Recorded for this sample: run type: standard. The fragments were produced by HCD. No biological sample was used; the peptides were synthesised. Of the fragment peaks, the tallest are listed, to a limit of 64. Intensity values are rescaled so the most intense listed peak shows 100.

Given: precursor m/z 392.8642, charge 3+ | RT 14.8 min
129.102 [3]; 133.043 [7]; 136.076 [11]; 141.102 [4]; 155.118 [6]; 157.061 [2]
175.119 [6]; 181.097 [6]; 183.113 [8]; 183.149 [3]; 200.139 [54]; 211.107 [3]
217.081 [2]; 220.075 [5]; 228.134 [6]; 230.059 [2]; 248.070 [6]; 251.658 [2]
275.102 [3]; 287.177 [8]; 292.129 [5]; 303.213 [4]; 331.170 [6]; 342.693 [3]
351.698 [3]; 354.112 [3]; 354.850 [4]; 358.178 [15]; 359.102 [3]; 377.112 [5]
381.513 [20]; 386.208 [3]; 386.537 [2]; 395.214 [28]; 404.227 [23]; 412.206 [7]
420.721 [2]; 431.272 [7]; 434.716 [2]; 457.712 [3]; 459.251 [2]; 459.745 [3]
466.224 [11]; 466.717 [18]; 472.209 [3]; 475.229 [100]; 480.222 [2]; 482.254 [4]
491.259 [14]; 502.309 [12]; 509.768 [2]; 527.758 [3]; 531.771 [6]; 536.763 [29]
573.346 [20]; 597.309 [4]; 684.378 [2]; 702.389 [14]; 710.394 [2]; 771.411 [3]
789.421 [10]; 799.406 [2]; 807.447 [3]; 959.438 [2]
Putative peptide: NIC[Carbamidomethyl]SEAAQKR
Estimated confidence: 0.99
Other contenders: none found
Mods: carbamidomethylation on C3
Molecular formula: C46H81N17O17S
Error: -0.8 ppm
Share of listed intensity explained: 63%
Bond coverage: 9 of 9
Measured neutral mass: 1175.571 Da
Residues the ladder does not order: none
Interpreted peaks: y1 175.119, y2 303.213, y3 431.272, y4 502.309, y4^2 251.658, y5 573.346, y5^2 287.177, y6 702.389, y6^2 351.698, y7 789.421, y7^2 395.214, y8^2 475.229, y9^2 531.771, y9^3 354.850, b2 228.134, y6-H2O 684.378, y6-H2O^2 342.693, y7-H2O 771.411, y7-H2O^2 386.208, y8-H2O^2 466.224, y8-NH3^2 466.717, b2-NH3 211.107, a2 200.139, int(SE) 217.081, int(C[Carbamidomethyl]S-CO) 220.075, int(C[Carbamidomethyl]S-H2O) 230.059, int(C[Carbamidomethyl]S) 248.070, int(C[Carbamidomethyl]SE-H2O) 359.102, int(C[Carbamidomethyl]SE) 377.112, immonium C(cam) 133.043